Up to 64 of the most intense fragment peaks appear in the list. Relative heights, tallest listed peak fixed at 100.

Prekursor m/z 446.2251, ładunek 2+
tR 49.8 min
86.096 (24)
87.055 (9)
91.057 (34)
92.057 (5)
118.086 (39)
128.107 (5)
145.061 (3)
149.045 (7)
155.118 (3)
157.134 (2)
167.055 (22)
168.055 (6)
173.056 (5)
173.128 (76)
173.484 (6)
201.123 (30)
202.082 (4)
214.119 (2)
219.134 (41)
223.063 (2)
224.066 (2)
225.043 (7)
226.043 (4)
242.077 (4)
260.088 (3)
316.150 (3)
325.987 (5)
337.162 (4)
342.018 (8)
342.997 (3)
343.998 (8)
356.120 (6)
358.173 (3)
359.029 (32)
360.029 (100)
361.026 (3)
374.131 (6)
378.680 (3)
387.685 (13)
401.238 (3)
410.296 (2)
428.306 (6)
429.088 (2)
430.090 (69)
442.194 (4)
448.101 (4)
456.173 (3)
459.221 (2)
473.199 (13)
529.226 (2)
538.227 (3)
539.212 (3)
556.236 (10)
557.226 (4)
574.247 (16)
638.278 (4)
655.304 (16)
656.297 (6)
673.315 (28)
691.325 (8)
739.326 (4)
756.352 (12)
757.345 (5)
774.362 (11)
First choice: SIDGSNVTV (prob. 99%)
Theoretical neutral mass: 890.4345 Da; Mass error: +1.3 ppm; Intensity explained: 46%; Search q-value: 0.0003; Protein's organism: Homo sapiens; Precursor neutral mass: 890.436 Da
Peaks accounted for: 86.10 Imm-L/I; 87.06 Imm-N; 118.09 y1; 145.06 internal-GS; 173.06 internal-DG; 173.13 a2; 201.12 b2; 202.08 internal-SN; 214.12 internal-NV; 219.13 y2; 242.08 internal-DGS-H2O; 260.09 internal-DGS; 316.15 b3; 358.17 internal-GSNV; 374.13 internal-DGSN; 442.19 b5-H2O; 556.24 b6-H2O; 574.25 b6; 655.30 b7-H2O; 673.32 b7; 691.33 y7; 756.35 b8-H2O; 774.36 b8

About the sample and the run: The sample analysed here came from Homo sapiens. Data were acquired on peptides that had not been treated with a protease. Spectra were acquired by HCD fragmentation; the instrument was Orbitrap Fusion.